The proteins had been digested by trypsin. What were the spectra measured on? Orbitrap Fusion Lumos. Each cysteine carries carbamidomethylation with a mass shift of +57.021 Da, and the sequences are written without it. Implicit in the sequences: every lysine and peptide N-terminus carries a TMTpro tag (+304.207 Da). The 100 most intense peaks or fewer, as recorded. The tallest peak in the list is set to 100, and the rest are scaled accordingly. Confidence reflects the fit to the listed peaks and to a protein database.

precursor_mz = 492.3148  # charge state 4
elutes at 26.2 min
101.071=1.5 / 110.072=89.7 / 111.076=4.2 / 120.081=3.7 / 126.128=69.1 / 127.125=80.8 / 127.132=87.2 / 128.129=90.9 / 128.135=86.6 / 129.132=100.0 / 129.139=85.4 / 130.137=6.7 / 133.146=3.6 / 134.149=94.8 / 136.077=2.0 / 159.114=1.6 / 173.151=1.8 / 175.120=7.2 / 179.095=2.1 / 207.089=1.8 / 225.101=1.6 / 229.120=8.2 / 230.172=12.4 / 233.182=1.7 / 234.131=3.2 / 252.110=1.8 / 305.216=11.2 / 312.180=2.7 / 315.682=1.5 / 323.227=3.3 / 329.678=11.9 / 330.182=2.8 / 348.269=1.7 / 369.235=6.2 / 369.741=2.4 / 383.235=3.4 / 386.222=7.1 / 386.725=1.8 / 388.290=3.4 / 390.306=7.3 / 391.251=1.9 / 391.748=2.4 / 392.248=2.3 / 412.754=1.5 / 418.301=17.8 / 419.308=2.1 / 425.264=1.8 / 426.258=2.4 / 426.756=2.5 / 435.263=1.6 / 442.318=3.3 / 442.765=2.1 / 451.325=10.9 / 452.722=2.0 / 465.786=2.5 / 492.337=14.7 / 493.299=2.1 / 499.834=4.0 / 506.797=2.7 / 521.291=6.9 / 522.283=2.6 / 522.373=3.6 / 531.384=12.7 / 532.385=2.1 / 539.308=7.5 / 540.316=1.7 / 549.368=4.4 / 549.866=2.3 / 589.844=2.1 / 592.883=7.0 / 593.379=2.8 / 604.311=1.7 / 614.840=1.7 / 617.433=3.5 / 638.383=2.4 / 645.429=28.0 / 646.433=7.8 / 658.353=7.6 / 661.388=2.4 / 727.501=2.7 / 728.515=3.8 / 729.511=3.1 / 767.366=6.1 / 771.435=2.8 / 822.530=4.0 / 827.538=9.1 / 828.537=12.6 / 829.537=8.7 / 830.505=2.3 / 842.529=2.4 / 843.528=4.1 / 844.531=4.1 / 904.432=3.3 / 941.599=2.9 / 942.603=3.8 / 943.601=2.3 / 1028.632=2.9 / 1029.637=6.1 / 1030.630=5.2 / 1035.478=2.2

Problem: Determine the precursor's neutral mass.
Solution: Neutral mass: 1965.230 Da; formula: (m/z − 1.00728) × 4.

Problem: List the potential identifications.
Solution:
* ILNHSVDKK, almost certain

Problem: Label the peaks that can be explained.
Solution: 110.072 Imm-H; 111.076 Imm-H iso1; 126.128 reporter ion; 127.125 reporter ion; 127.132 reporter ion; 128.129 reporter ion; 128.135 reporter ion; 129.132 reporter ion; 129.139 reporter ion; 130.137 reporter ion; 133.146 reporter ion; 134.149 reporter ion; 207.089 int HS-H2O; 225.101 int HS; 252.110 int NH; 305.216 cleaved tag; 383.235 b4-NH3++; 390.306 a1+; 391.748 b4++; 392.248 b4++ iso1; 418.301 b1+; 419.308 b1+ iso1; 426.258 b5-H2O++; 426.756 b5-NH3++; 435.263 b5++; 442.318 y2++; 451.325 y1+; 499.834 y3++; 531.384 b2+; 532.385 b2+ iso1; 549.368 y4++; 549.866 y4++ iso1; 592.883 y5++; 617.433 a3+; 645.429 b3+; 646.433 b3+ iso1
Looks chimeric with: SEHLIQTDTVNLHR (4+, m/z 492.52): 175.120 y1+; 312.180 y2+; 425.264 y3+; 521.291 b2+; 539.308 y4+; 638.383 y5+; 658.353 b3+; 771.435 b4+